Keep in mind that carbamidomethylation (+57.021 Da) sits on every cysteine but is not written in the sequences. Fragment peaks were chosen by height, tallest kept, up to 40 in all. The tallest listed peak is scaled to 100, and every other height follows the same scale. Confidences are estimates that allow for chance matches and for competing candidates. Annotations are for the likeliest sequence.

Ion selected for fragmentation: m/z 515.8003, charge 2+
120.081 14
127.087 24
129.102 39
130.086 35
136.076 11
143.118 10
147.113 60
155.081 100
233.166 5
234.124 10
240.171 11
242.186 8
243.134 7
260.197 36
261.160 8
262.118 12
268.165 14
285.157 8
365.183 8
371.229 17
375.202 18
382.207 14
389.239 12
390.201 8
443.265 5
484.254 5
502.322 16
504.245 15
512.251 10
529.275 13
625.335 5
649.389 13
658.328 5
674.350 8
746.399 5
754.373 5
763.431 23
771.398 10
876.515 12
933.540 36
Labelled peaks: immonium F at 120.081 | a2 at 127.087 | y1-18 at 129.102 | y1-17 at 130.086 | y1 at 147.113 | b2 at 155.081 | internal FL-28 at 233.166 | internal NF-28 at 234.124 | a3 at 240.171 | y2-18 at 242.186 | internal LE at 243.134 | y2 at 260.197 | internal FL at 261.160 | internal NF at 262.118 | b3 at 268.165 | internal GIN at 285.157 | b4-17 at 365.183 | y3-18 at 371.229 | internal INF at 375.202 | b4 at 382.207 | y3 at 389.239 | internal FLE at 390.201 | y4 at 502.322 | internal NFLE at 504.245 | b5-17 at 512.251 | b5 at 529.275 | b6-17 at 625.335 | y5 at 649.389 | y6-17 at 746.399 | b7-17 at 754.373 | y6 at 763.431 | b7 at 771.398 | y7 at 876.515 | y8 at 933.540
Putative IDs: {"PGINFLEIK": "99%"}
Modifications: none
Elemental formula: C49H79N11O13
Theoretical neutral mass: 1029.5859 Da
Matched intensity: 94%
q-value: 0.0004
Protein match: Inter-alpha-trypsin inhibitor heavy chain H3 isoform X1 (LOC106583443, A0A1S3P657)
Location: 179-187
Measured neutral mass: 1029.586 Da

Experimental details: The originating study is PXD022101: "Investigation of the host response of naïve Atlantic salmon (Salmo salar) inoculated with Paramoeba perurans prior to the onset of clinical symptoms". Sample origin: Salmo salar. Recorded for this sample: material: blood serum. Proteins were proteolysed with trypsin. Peptides were fragmented with HCD and the spectra were recorded on Q Exactive.